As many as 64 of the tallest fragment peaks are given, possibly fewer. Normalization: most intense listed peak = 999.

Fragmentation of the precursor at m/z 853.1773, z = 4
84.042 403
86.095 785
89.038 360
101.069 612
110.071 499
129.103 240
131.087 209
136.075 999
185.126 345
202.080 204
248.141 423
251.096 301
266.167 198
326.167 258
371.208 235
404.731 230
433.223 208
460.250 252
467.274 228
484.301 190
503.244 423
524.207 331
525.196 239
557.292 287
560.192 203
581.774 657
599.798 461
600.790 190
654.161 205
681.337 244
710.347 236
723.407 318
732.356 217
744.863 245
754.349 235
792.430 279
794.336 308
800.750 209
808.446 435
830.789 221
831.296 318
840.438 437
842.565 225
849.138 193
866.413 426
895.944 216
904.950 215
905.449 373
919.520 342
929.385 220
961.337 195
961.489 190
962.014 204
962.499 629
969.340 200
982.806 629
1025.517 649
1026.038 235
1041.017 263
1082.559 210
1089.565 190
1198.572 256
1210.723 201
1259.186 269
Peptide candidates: {"KHSLPDLQYDYGALEPYINAQIMQLHHSK": "probable, 85%"}
Modifications: none | Theoretical neutral mass: 3408.6925 Da | Error: -3.6 ppm | Bond coverage: 7 of 28 | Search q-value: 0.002 | From protein: Superoxide dismutase [Mn], mitochondrial (SOD2, Q9XS41) | Taxon: Equus caballus | Observed mass: 3408.680 Da | Cleavage: one end was not made by the enzyme | Order not shown by the fragments: K1-Q8, D10-Y11, G12-A13, P16-H26, H27-K29
Explained peaks:
86.095,imm(L/I)
101.069,imm(Q)
110.071,imm(H)
129.103,y1-H2O
136.075,imm(Y)
326.167,LPD internal
371.208,y3
460.250,b8^2+
503.244,LEPY internal
744.863,b13^2+
840.438,y14^2+
895.944,y15-H2O^2+
904.950,y15^2+
905.449,b16-H2O^2+
961.489,y16^2+
1025.517,y18^2+
1082.559,b9

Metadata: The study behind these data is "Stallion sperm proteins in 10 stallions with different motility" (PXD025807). Organism: Equus caballus. The sample: material: spermatozoa; method: reversed-phase UHPLC, positive ESI, Q-TOF, auto MS/MS, label-free. Digestion protease: trypsin. These are CID spectra.